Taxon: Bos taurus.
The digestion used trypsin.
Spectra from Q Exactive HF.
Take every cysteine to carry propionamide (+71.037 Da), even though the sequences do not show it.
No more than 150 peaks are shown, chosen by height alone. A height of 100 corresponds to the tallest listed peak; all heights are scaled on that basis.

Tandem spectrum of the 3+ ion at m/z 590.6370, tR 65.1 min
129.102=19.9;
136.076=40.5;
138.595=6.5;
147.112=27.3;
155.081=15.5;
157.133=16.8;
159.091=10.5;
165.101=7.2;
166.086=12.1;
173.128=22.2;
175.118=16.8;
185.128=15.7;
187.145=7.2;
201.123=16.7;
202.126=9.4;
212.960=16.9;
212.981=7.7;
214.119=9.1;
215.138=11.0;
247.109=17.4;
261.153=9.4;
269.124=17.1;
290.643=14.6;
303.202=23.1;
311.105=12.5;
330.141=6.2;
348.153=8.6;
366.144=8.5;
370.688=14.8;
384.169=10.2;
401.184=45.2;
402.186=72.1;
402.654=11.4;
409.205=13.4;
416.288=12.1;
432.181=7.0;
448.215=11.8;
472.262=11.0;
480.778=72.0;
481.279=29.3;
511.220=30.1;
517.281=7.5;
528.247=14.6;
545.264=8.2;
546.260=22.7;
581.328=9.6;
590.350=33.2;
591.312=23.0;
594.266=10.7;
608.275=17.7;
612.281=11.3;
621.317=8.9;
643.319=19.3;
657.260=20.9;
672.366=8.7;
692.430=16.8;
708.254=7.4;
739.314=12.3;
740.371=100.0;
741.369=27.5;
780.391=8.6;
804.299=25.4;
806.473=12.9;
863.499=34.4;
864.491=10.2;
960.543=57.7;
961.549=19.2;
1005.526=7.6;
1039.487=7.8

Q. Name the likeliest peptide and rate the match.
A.
- VM(+15.99)YTPMAPGNYLIGVK	98%

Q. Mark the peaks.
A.
y(9)++	480.778
y(9)	960.543
internal TPMA	401.184
imm Y	136.076
y(8)	863.499
b(4)	511.220
y(9)++ M+1	481.279
y(1)	147.112
y(3)	303.202
y(1)-H2O	129.102
y(9) M+1	961.549
b(5)	608.275
b(2)	247.109
internal PGN	269.124
y(6)	692.430
y(7)	806.473
b(6)	739.314
y(4)	416.288
internal GNYL	448.215
y(9)-NH3++	472.262

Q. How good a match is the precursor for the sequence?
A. The m/z calculates to 590.6370, so the error is 0.0 ppm.

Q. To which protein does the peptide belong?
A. Filamin B (FLNB, E1BKX7), residues 2471 to 2486.